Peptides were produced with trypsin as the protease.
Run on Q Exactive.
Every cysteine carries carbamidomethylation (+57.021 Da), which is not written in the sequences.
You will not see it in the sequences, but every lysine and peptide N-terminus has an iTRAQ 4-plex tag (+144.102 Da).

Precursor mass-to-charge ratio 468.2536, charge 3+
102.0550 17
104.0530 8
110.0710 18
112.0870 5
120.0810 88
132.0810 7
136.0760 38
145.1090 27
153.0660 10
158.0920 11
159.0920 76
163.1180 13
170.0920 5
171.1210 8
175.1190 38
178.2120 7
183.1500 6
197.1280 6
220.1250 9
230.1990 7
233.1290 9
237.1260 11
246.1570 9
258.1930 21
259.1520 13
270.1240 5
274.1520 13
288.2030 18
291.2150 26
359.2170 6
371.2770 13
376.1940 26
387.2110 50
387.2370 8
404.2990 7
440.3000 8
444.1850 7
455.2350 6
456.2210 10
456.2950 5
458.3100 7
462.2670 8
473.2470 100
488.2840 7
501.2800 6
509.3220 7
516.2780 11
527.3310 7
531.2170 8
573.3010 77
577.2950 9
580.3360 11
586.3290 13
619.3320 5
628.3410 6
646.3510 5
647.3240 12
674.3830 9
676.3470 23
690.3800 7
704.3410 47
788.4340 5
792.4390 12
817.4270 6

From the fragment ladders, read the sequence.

With a charge of 3+, the precursor at m/z 468.2536 amounts to 1401.739 Da as a neutral molecule.

With water plus a proton (19.018) as the starting point, the y ladder from the C-terminus reads:
y1 175.1190: +156.1012 = R
y3 376.1940: +201.0750 = possibly N + S (order not shown)
y4 473.2470: +97.0530 = P
y5 586.3290: +113.0820 = L/I
The whole peptide (MH+) lies 816.42 above the last y ion, matching residues not identified by this step

b fragments, read from the N-terminus, starting with one proton (1.007):
b1 274.1520: +273.1447 = E with the terminal +144.10
b2 387.2370: +113.0850 = L/I
b3 516.2780: +129.0410 = E
b4 573.3010: +57.0230 = G
b5 704.3410: +131.0400 = M
b6 817.4270: +113.0860 = L/I

Result: ELEGMLLP<gap 201.0750>R, incomplete where a mass is shown. L stands for leucine or isoleucine, which have the same mass.

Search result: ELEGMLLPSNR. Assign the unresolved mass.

Gap 201.0750 -> SN (201.075)
Calculated mass 1401.741 Da; observed 1401.739 Da.

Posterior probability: 99%
Fragment ions: 102.0550 [imm. E] | 104.0530 [imm. M] | 112.0870 [imm. R-NH3] | 145.1090 [whole tag] | 158.0920 [y1-NH3+] | 175.1190 [y1+] | 237.1260 [y4++] | 246.1570 [a1+] | 274.1520 [b1+] | 376.1940 [y3+] | 387.2370 [b2+] | 455.2350 [y4-H2O+] | 456.2210 [y4-NH3+] | 473.2470 [y4+] | 488.2840 [a3+] | 516.2780 [b3+] | 573.3010 [b4+] | 586.3290 [y5+] | 676.3470 [a5+] | 704.3410 [b5+] | 817.4270 [b6+]